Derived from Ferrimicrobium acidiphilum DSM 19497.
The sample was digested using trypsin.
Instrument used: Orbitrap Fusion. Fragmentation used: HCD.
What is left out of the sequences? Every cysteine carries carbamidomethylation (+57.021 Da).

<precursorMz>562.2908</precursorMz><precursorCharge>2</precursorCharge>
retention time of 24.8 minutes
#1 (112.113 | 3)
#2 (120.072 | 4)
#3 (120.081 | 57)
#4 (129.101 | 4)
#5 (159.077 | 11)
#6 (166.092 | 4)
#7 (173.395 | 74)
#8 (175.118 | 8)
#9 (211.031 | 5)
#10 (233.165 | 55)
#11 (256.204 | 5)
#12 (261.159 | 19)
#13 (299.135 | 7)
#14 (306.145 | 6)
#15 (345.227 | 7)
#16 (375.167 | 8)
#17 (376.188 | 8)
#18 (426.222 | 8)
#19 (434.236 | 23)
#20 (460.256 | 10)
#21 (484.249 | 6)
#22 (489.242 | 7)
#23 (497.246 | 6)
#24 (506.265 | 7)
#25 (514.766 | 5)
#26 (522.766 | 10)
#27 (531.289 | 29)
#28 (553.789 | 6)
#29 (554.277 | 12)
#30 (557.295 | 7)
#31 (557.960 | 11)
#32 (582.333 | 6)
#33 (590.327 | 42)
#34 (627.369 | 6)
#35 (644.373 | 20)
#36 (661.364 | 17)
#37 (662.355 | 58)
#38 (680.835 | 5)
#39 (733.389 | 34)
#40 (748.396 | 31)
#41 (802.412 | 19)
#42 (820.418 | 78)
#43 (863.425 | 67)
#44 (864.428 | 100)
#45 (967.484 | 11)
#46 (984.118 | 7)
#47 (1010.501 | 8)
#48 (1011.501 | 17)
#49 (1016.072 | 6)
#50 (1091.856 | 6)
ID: LFDSAGVATSR (firm)
Modifications: none; Elemental formula: C48H78N14O17; Calculated monoisotopic mass: 1122.5669 Da; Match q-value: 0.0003; Protein's organism: Ferrimicrobium acidiphilum; Neutral mass: 1122.567 Da; Residues the ladder does not order: G6-V7, A8-S10
Fragment matches: 120.081 imm(F), 175.118 y1, 233.165 a2, 261.159 b2, 376.188 b3, 434.236 y4, 590.327 y6, 661.364 y7, 748.396 y8, 863.425 y9, 1010.501 y10